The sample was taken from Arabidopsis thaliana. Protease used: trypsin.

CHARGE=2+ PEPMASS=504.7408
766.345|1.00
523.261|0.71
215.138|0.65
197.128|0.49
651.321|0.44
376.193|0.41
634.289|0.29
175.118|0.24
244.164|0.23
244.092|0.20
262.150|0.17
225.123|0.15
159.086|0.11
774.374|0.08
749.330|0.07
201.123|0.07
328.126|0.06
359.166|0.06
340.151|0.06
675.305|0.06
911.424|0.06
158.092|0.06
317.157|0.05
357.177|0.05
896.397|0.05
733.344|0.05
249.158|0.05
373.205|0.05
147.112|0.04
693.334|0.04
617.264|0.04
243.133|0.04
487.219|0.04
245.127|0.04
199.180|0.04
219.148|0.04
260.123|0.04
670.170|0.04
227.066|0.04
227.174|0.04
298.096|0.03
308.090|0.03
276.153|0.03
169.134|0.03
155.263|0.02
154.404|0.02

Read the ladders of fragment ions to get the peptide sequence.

Precursor m/z = 504.7408, charge = 2+, neutral mass = 1007.467 Da.

Start at 19.018 (water plus a proton) and follow the y series from the C-terminus:
y1 175.118: +156.100 = R
y2 262.150: +87.032 = S
y3 376.193: +114.043 = N
y4 523.261: +147.068 = F
y5 651.321: +128.060 = Q
y6 766.345: +115.024 = D
Mass difference, last y ion to MH+: 242.13 = tentatively E + L/I, or K + N, order unknown

Partial sequence: [242.13 Da]DQFNSR.

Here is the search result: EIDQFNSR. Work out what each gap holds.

Gap 242.13 -> EI (242.127)
Peptide mass: 1007.467 Da (calculated).

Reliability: 0.99
Marked peaks:
766.345: y6
523.261: y4
215.138: a2
651.321: y5
376.193: y3
634.289: y5-NH3
175.118: y1
244.092: internal-DQ
262.150: y2
225.123: b2-H2O
359.166: y3-NH3
340.151: b3-H2O
158.092: y1-NH3
317.157: y5-H2O(2+)
357.177: internal-IDQ
243.133: b2